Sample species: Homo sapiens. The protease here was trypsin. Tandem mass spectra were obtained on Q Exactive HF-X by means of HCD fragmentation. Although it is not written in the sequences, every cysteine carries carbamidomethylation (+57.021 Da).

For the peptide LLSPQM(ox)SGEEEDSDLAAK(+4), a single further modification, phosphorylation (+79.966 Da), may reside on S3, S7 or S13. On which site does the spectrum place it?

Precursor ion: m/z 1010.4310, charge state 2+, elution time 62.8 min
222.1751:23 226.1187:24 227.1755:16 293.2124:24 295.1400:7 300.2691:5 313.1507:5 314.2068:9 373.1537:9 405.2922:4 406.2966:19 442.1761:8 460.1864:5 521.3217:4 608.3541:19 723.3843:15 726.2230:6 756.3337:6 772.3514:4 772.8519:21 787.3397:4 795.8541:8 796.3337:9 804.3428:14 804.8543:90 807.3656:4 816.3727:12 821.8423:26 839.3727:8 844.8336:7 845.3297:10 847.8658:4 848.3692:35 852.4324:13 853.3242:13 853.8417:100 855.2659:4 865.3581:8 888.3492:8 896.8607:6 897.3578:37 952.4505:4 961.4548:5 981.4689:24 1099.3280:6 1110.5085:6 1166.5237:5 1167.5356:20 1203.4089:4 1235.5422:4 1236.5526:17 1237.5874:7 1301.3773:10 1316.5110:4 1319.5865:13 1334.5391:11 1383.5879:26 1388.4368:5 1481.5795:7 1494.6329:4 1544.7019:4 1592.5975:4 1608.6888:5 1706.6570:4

When tested against b3 at 314.2068, y15(2+) at 853.8417 and y12 at 1334.5391, the placement at S7 holds and the placement at S3 does not. Compatible with y6 at 608.3541, y9 at 981.4689 and y11 at 1167.5356: S7. Not compatible: S13. The peptide is LLSPQM(ox)S(ph)GEEEDSDLAAK(+4), with the modification on S7.

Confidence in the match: 90%
Peak annotations:
* 222.1751 = y2
* 226.1187 = int(PQ)
* 227.1755 = b2
* 293.2124 = y3
* 295.1400 = int(SPQ-H2O)
* 313.1507 = int(SPQ)
* 314.2068 = b3
* 373.1537 = int(PQM(ox))
* 406.2966 = y4
* 460.1864 = int(SPQM(ox))
* 521.3217 = y5
* 608.3541 = y6
* 723.3843 = y7
* 756.3337 = y14-H3PO4(2+)
* 804.8543 = y15-H3PO4(2+)
* 821.8423 = y15-CH4SO(2+)
* 844.8336 = y15-H2O(2+)
* 845.3297 = y15-NH3(2+)
* 848.3692 = y16-H3PO4(2+)
* 852.4324 = y8
* 853.8417 = y15(2+)
* 865.3581 = y16-CH4SO(2+)
* 888.3492 = y16-H2O(2+)
* 897.3578 = y16(2+)
* 961.4548 = p-H3PO4(2+)
* 981.4689 = y9
* 1110.5085 = y10
* 1167.5356 = y11
* 1236.5526 = y12-H3PO4
* 1316.5110 = y12-H2O
* 1334.5391 = y12
* 1383.5879 = y13-H3PO4
* 1481.5795 = y13
* 1592.5975 = y14-NH3
* 1608.6888 = y15-H3PO4
* 1706.6570 = y15